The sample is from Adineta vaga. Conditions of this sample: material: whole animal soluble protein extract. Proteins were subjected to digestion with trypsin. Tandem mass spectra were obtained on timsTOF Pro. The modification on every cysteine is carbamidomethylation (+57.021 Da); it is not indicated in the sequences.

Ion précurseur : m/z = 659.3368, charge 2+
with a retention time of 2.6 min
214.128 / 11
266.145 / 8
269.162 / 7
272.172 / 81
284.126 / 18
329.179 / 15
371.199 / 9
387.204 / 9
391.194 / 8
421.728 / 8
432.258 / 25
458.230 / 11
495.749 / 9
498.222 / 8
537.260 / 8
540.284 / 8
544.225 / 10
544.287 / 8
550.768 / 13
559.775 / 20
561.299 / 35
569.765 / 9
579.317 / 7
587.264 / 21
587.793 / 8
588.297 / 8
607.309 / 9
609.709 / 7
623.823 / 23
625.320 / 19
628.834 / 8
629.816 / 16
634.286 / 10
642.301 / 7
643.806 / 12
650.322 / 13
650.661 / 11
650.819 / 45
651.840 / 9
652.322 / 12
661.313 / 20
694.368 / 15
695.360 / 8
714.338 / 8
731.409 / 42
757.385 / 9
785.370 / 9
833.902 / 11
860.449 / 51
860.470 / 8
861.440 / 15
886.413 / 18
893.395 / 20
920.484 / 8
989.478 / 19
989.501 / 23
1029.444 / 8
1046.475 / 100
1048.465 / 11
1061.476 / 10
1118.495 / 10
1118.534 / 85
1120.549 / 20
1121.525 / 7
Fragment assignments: 329.179 b3+, 421.728 y7-H2O++, 432.258 y3+, 458.230 b4+, 550.768 y9-H2O++, 559.775 y9++, 561.299 y4+, 587.264 b5+, 623.823 y10++, 650.322 parent-H2O++, 650.819 parent-NH3++, 731.409 y6+, 757.385 b7+, 860.449 y7+, 886.413 b8+, 989.501 y8+, 1118.534 y9+
Putative peptide: AKEEEAVEKER, 99%
Modifications: none | Molecular formula: C54H92N16O22 | Calculated monoisotopic mass: 1316.6572 Da | Error: +1.4 ppm | Explained intensity: 41% | Bond coverage: 7 of 10